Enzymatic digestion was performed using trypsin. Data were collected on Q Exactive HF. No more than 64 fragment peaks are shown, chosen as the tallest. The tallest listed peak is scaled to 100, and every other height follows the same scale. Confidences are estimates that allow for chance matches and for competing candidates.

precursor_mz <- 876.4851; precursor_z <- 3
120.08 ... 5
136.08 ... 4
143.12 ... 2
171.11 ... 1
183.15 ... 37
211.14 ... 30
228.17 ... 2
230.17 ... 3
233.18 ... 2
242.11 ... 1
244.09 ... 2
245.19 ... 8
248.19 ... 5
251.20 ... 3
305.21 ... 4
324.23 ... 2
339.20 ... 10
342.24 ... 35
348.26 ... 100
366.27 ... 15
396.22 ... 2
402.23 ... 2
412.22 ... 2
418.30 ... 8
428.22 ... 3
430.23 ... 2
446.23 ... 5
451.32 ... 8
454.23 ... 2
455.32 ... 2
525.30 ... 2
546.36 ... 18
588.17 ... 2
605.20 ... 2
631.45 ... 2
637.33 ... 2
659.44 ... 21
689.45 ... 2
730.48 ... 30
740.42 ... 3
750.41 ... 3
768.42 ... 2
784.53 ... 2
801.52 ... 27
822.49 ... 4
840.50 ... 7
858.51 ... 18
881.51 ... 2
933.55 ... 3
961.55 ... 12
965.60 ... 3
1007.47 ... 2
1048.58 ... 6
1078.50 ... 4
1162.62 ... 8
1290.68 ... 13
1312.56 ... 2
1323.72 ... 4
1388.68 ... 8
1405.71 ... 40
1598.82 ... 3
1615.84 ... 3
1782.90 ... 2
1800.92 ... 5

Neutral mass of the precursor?
2626.433 Da, which is the difference m/z − 1.00728 multiplied by 3.

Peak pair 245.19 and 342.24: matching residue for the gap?
Gap of 97.05 observed, consistent with residue mass 97.05 for proline (P).

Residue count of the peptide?
22 residues.

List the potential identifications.
[+304.2071]-LQIAAC[+57.0215]SNQDPLQGTTGLIPLL
Estimated probability: 99%

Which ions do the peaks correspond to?
143.12: GL-CO internal
171.11: GL internal
183.15: PL-CO internal
211.14: PL internal
244.09: QD internal
245.19: y2
305.21: intact tag
324.23: y3-H2O
339.20: PLQ internal
342.24: y3
396.22: PLQG internal
418.30: b1
454.23: QDPL internal
455.32: y4
546.36: b2
631.45: a3
659.44: b3
730.48: b4
801.52: b5
933.55: a6
961.55: b6
1048.58: b7
1162.62: b8
1290.68: b9
1388.68: b10-NH3
1405.71: b10
1598.82: b12-NH3
1615.84: b12
1782.90: b14-H2O
1800.92: b14

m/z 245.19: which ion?
The peak at m/z 245.19 is y2: the last 2 residues (LL), charge 1+.